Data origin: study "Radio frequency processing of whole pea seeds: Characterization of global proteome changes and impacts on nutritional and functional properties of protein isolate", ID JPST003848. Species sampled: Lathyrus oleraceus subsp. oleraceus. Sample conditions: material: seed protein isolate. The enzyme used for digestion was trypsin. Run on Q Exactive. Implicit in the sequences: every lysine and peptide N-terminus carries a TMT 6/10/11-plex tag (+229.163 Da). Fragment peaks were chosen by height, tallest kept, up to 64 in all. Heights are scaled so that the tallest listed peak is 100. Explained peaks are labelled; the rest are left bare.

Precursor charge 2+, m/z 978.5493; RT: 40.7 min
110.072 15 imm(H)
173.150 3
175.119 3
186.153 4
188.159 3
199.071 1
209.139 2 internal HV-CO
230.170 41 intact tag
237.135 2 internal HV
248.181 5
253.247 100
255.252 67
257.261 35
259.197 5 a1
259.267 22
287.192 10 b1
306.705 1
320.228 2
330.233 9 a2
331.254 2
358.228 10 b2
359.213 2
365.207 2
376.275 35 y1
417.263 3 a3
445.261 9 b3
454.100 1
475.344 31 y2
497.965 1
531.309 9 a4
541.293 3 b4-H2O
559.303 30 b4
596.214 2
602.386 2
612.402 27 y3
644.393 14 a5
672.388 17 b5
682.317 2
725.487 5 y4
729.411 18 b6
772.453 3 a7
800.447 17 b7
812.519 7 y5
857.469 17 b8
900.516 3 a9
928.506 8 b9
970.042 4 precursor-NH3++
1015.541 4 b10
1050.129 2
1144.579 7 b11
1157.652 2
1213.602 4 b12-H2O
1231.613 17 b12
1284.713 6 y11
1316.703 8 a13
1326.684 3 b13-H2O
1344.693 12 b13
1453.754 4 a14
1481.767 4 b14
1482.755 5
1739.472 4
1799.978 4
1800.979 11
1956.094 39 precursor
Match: GASNLGAGASESLHVK, probability 0.99
Elemental formula: C78[13C]8H144N22[15N]2O27 | Calculated mass: 1955.0842 Da | Share of listed intensity explained: 61% | Bond coverage: 15 of 15 | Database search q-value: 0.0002 | Order not shown by the fragments: none